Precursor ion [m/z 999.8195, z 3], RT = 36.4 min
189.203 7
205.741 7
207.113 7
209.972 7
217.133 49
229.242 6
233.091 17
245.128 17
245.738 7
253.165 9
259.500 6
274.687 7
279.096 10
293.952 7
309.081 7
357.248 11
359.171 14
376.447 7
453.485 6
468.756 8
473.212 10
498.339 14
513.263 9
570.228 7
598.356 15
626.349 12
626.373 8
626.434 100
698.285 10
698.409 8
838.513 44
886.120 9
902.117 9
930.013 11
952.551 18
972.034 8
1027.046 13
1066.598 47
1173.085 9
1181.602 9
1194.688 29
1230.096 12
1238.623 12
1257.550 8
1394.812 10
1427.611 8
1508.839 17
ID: YDPFNNNQM[Oxidation]YSVNSIKNNPDLRPIK 0.90
Monoisotopic mass: 2996.4451 Da
Bonds covered: 9 of 24
Protein: SusC-like TonB-dependent receptor (Fjoh_0403, A5FMY7)
Species: Flavobacterium johnsoniae
Observed mass: 2996.437 Da
Stretches of unproven order: Y1-D2, P3-V12, S14-I15, P19-D20, L21-R22, P23-K25
Peak annotations:
357.248: y3
626.434: y5
838.513: y7
952.551: y8
1066.598: y9
1194.688: y10
1394.812: y12
1508.839: y13
279.096: b2
217.133: int. PF-CO
245.128: int. PF
359.171: int. PFN
473.212: int. PFNN

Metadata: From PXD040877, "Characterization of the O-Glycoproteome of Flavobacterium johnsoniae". The sample is from Flavobacterium johnsoniae UW101. Conditions of this sample: strain: UW101; extract: SDS-PAGE gel bands, trypsin digest. Enzymatic digestion was performed using trypsin. MS instrument: Orbitrap Fusion Lumos.